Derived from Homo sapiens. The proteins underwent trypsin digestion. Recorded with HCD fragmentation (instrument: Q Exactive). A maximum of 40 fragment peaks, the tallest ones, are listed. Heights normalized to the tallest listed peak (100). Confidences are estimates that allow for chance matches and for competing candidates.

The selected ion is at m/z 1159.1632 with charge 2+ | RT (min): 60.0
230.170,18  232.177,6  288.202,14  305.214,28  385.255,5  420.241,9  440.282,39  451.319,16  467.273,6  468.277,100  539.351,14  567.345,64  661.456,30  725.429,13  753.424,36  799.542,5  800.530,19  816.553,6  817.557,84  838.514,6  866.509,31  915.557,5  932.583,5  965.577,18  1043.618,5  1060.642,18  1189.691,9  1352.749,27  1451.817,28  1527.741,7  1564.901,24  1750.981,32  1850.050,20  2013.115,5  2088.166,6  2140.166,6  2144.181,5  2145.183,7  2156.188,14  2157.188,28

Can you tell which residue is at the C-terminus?
Lysine, symbol K.

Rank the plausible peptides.
[TMTpro]-YVWLVYEQDRPLK[TMTpro]
Conf.: 99%
Other contenders: none in contention

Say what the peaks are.
305.214 intact tag | 440.282 a1 | 451.319 y1 | 468.277 b1 | 539.351 a2 | 567.345 b2 | 661.456 y3 | 725.429 a3 | 753.424 b3 | 799.542 y4-H2O | 800.530 y4-NH3 | 817.557 y4 | 838.514 a4 | 866.509 b4 | 915.557 y5-NH3 | 932.583 y5 | 965.577 b5 | 1043.618 y6-NH3 | 1060.642 y6 | 1189.691 y7 | 1352.749 y8 | 1451.817 y9 | 1564.901 y10 | 1750.981 y11 | 1850.050 y12

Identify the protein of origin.
Phosphatidylethanolamine-binding protein 1 (PEBP1, P30086), residues 120 to 132.

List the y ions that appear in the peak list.
y1, y3, y4, y5, y6, y7, y8, y9, y10, y11 and y12.

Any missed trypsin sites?
Count: 0.